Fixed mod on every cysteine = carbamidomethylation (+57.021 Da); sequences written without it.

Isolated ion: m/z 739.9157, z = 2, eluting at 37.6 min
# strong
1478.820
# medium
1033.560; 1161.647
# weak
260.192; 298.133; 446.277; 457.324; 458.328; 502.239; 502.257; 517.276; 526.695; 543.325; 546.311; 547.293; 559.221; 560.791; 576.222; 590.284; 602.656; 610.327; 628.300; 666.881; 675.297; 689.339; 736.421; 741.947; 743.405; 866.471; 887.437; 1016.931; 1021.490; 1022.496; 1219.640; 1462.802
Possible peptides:
* FGLKPAEYDVVLK - 99%
Modified residues: none | Formula: C71H111N15O19 | Calculated monoisotopic mass: 1477.8181 Da | Explained intensity: 84% | Species: Caulobacter vibrioides | Residues whose order the peaks leave open: F1-L3, A6-E7, Y8-D9, L12-K13
Fragment assignments:
1478.820 → p
1033.560 → y9
1161.647 → y10
458.328 → y4
260.192 → y2
736.421 → y6
560.791 → b10^2+
743.405 → b7
446.277 → b4
675.297 → int(PAEYDV)
543.325 → b5
1021.490 → b9
1022.496 → b9 isotope
1219.640 → b11
502.239 → b9-18^2+
517.276 → y9^2+
610.327 → b11^2+

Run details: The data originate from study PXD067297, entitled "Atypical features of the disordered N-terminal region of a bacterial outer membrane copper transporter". Sample origin: Caulobacter vibrioides NA1000. Sample details: strain: NA1000; medium: PYE. The digesting enzyme was trypsin. The experiment used timsTOF Pro as its mass spectrometer.